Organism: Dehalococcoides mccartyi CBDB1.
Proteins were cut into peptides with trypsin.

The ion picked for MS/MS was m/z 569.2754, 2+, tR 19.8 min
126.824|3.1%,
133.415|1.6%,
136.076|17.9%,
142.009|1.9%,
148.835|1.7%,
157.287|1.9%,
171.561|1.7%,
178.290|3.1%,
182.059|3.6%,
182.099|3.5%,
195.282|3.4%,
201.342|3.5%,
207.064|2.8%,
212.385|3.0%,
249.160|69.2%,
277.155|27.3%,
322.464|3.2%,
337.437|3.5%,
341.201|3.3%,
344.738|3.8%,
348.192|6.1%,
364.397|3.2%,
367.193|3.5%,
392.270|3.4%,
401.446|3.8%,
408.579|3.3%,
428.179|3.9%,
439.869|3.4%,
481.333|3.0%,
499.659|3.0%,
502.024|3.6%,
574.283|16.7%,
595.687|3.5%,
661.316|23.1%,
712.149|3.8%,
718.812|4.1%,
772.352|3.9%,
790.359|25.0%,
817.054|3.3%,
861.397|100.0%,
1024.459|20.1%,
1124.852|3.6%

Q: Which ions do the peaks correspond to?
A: 574.283 y5, 790.359 y7, 861.397 y8, 1024.459 y9, 277.155 b2, 348.192 b3, 661.316 b6, 772.352 y7-H2O, 249.160 a2, 428.179 int(PSQD), 136.076 Y immonium

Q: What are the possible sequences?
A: IYAESPSQDK 0.99

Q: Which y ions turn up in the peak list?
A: y5, y7, y8 and y9.

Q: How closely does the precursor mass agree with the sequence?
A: The theoretical value, m/z 569.2748, yields a relative error of +1.1 ppm.

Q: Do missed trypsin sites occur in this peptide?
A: Zero.

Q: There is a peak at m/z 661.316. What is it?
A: At m/z 661.316 the ion is b6, which denotes the first 6 residues (IYAESP), charge 1+.